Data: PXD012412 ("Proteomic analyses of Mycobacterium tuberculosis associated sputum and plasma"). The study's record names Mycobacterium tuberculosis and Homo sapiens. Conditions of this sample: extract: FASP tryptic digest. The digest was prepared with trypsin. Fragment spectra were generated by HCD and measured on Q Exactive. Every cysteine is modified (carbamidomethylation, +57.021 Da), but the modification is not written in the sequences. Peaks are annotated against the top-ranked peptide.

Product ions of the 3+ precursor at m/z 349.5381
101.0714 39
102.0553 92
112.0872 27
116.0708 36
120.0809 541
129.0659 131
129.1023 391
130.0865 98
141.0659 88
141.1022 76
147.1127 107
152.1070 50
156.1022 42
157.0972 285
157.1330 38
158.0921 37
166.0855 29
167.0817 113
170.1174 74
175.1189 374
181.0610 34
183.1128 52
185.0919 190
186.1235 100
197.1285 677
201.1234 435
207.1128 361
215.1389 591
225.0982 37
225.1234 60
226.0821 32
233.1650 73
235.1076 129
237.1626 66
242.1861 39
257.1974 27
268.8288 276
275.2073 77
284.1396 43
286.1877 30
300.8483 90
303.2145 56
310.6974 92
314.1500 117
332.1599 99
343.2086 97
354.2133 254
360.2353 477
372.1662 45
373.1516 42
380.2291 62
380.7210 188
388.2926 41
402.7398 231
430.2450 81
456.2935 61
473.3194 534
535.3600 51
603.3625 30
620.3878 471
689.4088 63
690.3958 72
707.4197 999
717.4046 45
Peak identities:
- 102.06: a1
- 112.09: immonium R-17
- 120.08: immonium F
- 157.10: internal PS-28
- 158.09: y1-17
- 167.08: internal PS-18
- 175.12: y1
- 185.09: internal PS
- 186.12: internal GK
- 207.11: internal SF-28
- 215.14: a2
- 225.12: b2-18
- 235.11: internal SF
- 237.16: y4^2
- 268.83: y7^3
- 286.19: y2-17
- 303.21: y2
- 310.70: y5^2
- 314.15: internal PSF-18
- 332.16: internal PSF
- 343.21: y3-17
- 354.21: y6^2
- 360.24: y3
- 402.74: y7^2
- 456.29: y4-17
- 473.32: y4
- 603.36: y5-17
- 620.39: y5
- 689.41: y6-18
- 690.40: y6-17
- 707.42: y6
Shortlist:
* ELPSFLGKR	99%
Modified residues: none
Formula: C48H79N13O13
Theoretical neutral mass: 1045.5920 Da
Mass error: +0.4 ppm
Cleavages seen: 7 of 8
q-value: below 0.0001
Protein match: Protein S100-A4 (S100A4, P26447)
Location: 41-49
Species: Homo sapiens
Precursor neutral mass: 1045.592 Da